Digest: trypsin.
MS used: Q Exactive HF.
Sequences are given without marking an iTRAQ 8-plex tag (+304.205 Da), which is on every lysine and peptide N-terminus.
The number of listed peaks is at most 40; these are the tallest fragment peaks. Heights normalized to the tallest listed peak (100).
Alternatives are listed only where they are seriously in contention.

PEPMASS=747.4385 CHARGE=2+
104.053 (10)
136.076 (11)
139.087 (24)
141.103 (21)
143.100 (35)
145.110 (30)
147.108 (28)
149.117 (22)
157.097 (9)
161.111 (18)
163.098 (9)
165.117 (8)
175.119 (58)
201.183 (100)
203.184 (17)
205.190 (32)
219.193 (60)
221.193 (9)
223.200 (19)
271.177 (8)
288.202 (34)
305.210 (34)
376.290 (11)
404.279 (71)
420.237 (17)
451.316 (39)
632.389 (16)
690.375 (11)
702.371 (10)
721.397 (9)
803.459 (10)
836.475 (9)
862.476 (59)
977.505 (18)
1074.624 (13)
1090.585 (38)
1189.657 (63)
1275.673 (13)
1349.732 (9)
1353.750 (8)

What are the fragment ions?
175.12,y1 +R
288.20,y2 +L
862.48,y7
977.51,y8 +D
1090.59,y9 +I
404.28,b1 +V
632.39,b3 +ID
836.48,b5 +GF
271.18,y2-17
376.29,a1
305.21,intact tag

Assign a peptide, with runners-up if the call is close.
VIDGFLQELR (0.90)

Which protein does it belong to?
Bis(5'-nucleosyl)-tetraphosphatase [asymmetrical] (A0A3Q1EBD6), residues 72 to 81.

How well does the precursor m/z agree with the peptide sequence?
The expected m/z is 747.4351, making the error +4.6 ppm.

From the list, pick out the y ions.
y1, y2, y7, y8 and y9.

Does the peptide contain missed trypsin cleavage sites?
No.